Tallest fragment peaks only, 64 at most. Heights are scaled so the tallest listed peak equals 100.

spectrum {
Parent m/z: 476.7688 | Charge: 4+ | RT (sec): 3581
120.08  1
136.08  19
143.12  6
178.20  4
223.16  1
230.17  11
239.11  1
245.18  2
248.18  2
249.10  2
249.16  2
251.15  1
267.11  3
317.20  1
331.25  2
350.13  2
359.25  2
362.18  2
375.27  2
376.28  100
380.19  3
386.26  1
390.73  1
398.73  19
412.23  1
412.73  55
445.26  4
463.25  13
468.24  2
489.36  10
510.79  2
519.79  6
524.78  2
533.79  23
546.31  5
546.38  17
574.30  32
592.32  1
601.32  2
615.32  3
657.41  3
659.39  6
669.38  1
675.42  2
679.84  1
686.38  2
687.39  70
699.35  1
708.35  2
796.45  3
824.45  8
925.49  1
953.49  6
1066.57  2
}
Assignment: [TMT6plex]-SQELHELYEGLK[TMT6plex]
Estimated probability: 0.99
Runners-up: -
Chemical formula: C80[13C]8H140N18[15N]2O26; Error: +0.2 ppm; Intensity explained: 86%; Bond coverage: 11 of 11; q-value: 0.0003; Protein: Pyridoxal kinase (Pdxk, Q8K183); Protein positions: 59-70; Species: Mus musculus; Precursor neutral mass: 1903.046 Da; Residues whose order the peaks leave open: none
Peaks accounted for: immonium Y = 136.08 | int LH-28 = 223.16 | whole tag = 230.17 | int HE-28 = 239.11 | y(2)^2 = 245.18 | int HE-18 = 249.10 | int LH = 251.15 | int HE = 267.11 | b(1) = 317.20 | int YEG = 350.13 | y(1)-17 = 359.25 | int ELH-18 = 362.18 | y(1) = 376.28 | int ELH = 380.19 | b(5)^2 = 412.73 | b(2) = 445.26 | b(6)-18^2 = 468.24 | y(2) = 489.36 | b(7)-18^2 = 524.78 | b(7)^2 = 533.79 | a(3) = 546.31 | y(3) = 546.38 | b(3) = 574.30 | b(8)^2 = 615.32 | y(4)-18 = 657.41 | a(4) = 659.39 | b(4)-18 = 669.38 | y(4) = 675.42 | b(9)^2 = 679.84 | b(4) = 687.39 | b(10)-18^2 = 699.35 | b(10)^2 = 708.35 | a(5) = 796.45 | b(5) = 824.45 | a(6) = 925.49 | b(6) = 953.49 | b(7) = 1066.57

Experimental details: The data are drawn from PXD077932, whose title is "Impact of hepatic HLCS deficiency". Source organism: Mus musculus. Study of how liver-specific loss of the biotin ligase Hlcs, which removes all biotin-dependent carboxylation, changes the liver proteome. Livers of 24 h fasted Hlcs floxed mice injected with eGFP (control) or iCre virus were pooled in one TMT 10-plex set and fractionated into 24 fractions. The sample: run type: fraction series; material: liver; genotype: Hlcs floxed; time: 24 h fasted; tmt mix: eGFP-injected control and iCre-injected Hlcs liver knockout; fraction: 3. Enzymatic digestion was performed using trypsin. MS2 spectra: HCD, acquired on Orbitrap Fusion Lumos.